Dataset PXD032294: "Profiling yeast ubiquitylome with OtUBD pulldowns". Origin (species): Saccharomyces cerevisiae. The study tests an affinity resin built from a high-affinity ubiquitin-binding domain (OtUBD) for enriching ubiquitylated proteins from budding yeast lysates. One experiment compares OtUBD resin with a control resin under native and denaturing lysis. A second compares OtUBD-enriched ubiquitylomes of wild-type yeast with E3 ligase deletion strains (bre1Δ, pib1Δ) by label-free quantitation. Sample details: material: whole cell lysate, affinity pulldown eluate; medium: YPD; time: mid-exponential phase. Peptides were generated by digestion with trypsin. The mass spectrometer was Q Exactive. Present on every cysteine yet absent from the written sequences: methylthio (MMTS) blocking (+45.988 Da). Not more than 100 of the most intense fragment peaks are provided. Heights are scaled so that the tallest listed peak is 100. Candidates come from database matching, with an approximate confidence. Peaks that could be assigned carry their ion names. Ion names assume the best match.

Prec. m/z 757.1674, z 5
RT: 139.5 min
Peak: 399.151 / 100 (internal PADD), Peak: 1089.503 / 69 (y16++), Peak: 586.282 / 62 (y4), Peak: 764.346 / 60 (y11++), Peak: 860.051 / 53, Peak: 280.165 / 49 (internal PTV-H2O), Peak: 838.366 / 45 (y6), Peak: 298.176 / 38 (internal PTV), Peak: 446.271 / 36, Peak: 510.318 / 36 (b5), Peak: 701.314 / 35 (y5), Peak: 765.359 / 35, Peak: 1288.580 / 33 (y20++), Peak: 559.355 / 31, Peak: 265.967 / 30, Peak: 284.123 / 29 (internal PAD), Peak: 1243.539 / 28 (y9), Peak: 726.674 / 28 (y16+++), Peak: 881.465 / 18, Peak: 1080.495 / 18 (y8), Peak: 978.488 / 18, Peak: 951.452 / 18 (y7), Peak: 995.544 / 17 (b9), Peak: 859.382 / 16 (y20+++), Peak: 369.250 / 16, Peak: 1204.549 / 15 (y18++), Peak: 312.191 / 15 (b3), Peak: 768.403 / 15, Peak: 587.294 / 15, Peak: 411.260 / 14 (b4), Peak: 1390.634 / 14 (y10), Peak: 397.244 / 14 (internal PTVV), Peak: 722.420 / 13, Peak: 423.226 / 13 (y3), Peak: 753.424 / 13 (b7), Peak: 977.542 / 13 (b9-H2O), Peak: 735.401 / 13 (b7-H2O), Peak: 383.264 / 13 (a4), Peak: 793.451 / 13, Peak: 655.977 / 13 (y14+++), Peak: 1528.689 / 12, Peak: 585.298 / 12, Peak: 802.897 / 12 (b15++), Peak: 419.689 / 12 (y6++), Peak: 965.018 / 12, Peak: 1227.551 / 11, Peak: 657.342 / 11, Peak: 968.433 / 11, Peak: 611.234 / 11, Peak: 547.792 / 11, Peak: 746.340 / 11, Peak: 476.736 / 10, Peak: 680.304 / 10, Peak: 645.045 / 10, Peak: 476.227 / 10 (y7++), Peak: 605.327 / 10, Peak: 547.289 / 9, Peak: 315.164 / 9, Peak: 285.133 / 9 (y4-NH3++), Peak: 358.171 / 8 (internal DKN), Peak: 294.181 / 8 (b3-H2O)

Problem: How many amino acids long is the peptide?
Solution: Peptide length = 31 residues.

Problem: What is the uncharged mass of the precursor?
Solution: Neutral mass: 3780.801 Da; formula: (m/z − 1.00728) × 5.

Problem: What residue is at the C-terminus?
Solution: K, lysine.

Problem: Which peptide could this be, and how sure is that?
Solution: IPTVVQDKNPNPADDPDFYKHFYELHDYFEK (prob. 0.90)